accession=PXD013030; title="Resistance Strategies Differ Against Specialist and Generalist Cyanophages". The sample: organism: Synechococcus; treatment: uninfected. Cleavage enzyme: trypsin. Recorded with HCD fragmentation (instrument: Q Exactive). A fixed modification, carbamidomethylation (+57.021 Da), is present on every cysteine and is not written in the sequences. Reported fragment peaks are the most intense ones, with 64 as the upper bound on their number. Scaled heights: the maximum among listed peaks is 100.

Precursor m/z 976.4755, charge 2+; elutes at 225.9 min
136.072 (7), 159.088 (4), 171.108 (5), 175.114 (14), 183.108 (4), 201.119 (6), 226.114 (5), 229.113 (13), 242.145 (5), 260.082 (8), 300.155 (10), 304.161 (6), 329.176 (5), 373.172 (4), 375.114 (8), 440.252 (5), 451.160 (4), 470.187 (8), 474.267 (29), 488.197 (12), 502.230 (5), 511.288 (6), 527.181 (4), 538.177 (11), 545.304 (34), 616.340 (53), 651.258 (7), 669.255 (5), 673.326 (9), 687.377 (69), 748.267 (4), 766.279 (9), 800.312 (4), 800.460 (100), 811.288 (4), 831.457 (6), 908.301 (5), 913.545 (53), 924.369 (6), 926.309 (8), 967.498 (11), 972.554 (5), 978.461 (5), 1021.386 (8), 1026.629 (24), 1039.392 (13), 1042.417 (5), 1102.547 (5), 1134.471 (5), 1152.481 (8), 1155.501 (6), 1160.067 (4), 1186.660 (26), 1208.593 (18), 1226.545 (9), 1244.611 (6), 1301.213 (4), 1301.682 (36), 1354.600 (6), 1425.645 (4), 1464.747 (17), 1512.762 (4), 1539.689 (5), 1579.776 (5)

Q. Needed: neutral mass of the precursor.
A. M = (m/z − 1.00728) × 2 = 1950.936 Da.

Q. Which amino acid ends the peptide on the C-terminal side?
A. Arginine [R].

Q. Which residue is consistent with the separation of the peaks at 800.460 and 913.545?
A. Peak-to-peak difference 113.085; matches leucine or isoleucine (L/I), residue mass 113.084.

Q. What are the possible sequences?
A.
- LDSGDYDCLILAAAGLER (prob. 0.99)

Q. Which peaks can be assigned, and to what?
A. int. GLE = 300.16, y2 = 304.16, b4 = 373.17, int. DSGD = 375.11, b5-H2O = 470.19, y4 = 474.27, b5 = 488.20, int. DCLI = 502.23, y5 = 545.30, y6 = 616.34, b6 = 651.26, y7 = 687.38, b7 = 766.28, y8 = 800.46, b8-H2O = 908.30, y9 = 913.55, b8 = 926.31, b9-H2O = 1021.39, y10 = 1026.63, b9 = 1039.39, b10-H2O = 1134.47, b10 = 1152.48, y11 = 1186.66, y12 = 1301.68, y13 = 1464.75, y14 = 1579.78

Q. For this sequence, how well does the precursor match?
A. Against the calculated m/z of 976.4751, the error is +0.4 ppm.

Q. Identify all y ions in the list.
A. y2, y4, y5, y6, y7, y8, y9, y10, y11, y12, y13 and y14.

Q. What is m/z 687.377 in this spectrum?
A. The ion at m/z 687.377 is y7, corresponding to the last 7 residues (AAAGLER), charge 1+.